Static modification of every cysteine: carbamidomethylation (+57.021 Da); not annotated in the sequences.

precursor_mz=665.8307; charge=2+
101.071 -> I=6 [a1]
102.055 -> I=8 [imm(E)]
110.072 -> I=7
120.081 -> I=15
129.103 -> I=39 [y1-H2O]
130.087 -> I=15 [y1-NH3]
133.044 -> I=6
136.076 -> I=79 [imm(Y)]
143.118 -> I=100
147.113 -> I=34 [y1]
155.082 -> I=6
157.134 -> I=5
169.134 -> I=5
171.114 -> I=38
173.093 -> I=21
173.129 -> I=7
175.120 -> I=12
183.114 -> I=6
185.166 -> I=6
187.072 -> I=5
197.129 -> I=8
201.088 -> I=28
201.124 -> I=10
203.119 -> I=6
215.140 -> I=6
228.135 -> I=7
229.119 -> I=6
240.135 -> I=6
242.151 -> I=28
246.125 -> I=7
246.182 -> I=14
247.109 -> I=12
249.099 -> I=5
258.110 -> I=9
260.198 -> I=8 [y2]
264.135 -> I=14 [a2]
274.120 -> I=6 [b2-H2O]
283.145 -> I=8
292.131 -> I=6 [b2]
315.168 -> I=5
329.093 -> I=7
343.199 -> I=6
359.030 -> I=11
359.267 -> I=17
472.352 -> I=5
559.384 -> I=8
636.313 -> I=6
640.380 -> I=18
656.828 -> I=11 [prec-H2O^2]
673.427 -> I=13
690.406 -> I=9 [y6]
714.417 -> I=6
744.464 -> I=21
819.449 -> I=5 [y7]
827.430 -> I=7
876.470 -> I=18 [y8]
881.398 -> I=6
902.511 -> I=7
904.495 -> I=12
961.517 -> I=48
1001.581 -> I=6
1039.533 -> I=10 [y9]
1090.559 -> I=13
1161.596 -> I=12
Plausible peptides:
  QYYGETSEILK (confidence 0.99)
Elemental formula: C60H91N13O21
Explained intensity: 30%
Measured neutral mass: 1329.647 Da
Stretches of unproven order: Q1-Y2, T6-I9
Likely also present: GIAEGCANSILVK/2 at m/z 666.35, with b2 171.114, b3 242.151, y2 246.182, y3 359.267, y4 472.352, y5 559.384, y6 673.427, y7 744.464, y8 904.495, y9 961.517, y10 1090.559, y11 1161.596

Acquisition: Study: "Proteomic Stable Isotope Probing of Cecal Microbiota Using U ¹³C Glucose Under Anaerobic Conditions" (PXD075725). Proteomic stable isotope probing was used to identify active members of mouse cecal microbiota that assimilate carbon from glucose. Cecal microbiota were incubated anaerobically in deoxygenated M9 medium with 100% U-13C glucose, and proteins were analysed by metaproteomics to measure 13C incorporation. The sample: organism: mouse cecal microbiota; treatment: 100% U-13C glucose labelling; medium: deoxygenated M9 medium with 0.3 g/L sodium thioglycolate; setting: anaerobic incubation. Proteolytic enzyme: trypsin. Tandem mass spectra were obtained on Orbitrap Fusion Lumos by means of HCD fragmentation.